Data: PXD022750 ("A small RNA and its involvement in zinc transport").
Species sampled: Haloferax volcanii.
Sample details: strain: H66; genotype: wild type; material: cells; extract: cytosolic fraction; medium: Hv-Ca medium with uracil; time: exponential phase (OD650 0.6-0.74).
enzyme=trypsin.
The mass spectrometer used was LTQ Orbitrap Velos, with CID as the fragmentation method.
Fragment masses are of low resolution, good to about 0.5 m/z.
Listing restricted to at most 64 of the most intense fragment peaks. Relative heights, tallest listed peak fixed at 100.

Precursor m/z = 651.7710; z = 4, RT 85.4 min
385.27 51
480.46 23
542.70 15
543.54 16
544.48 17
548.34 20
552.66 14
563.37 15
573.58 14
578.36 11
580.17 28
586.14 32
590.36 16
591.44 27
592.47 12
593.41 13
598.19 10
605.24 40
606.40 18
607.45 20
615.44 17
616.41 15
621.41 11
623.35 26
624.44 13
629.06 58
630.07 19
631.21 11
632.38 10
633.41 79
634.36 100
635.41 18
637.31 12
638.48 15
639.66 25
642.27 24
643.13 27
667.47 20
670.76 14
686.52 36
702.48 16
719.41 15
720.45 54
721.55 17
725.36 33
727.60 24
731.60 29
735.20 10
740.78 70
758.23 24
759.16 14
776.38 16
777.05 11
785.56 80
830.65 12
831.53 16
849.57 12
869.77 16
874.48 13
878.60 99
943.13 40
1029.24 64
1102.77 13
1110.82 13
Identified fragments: y3 at 385.27; y4 at 548.34; y5 at 605.24; y6 at 720.45; y7 at 849.57; y10++ at 633.41; b13++ at 785.56; b14++ at 878.60; b14+++ at 586.14; b15++ at 943.13; b15+++ at 629.06; b17++ at 1029.24; b17+++ at 686.52; b18+++ at 740.78; y5 M+1 at 606.40; y6 M+1 at 721.55
Sequence: EWFEHHTGEDADDWEDGYPIR, probability 0.99
Mods: none
Elemental formula: C116H150N30O40
Explained intensity: 46%
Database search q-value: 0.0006
Source protein: Vitamin B12-dependent ribonucleotide reductase (JK351_13515, A0A8T5CFG5)
Protein's organism: Haloferax volcanii
Precursor neutral mass: 2603.055 Da
Order not shown by the fragments: E1-A11, P19-R21